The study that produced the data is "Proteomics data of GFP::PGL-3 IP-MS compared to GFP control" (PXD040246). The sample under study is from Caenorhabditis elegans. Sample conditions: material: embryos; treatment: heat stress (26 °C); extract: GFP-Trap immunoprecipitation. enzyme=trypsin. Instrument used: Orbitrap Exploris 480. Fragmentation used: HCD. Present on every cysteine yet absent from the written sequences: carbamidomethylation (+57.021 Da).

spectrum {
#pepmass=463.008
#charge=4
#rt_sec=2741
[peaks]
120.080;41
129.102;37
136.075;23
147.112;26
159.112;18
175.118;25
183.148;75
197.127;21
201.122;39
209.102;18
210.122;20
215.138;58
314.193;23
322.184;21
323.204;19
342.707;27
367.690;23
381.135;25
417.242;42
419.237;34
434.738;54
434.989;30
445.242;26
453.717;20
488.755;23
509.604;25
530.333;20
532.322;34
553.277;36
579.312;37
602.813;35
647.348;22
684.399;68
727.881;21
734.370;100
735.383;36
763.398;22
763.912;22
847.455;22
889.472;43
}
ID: IPIAHIVEEISSQEKR (probable, 90%)
Monoisotopic mass: 1848.0105 Da; Explained intensity: 48%; Bond coverage: 11 of 15; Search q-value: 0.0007; Neutral mass: 1848.003 Da
Matched peaks: y1 175.12, a2 183.15, internal IAH 322.18, b6(2+) 323.20, y6(2+) 367.69, internal PIAH 419.24, y15(4+) 434.74, y15(4+) iso1 434.99, y8(2+) 488.76, b5 532.32, y9(2+) 553.28, y15(3+) 579.31, y10(2+) 602.81, y5 647.35, y12(2+) 727.88, y6 734.37, y13(2+) 763.40, y7 847.46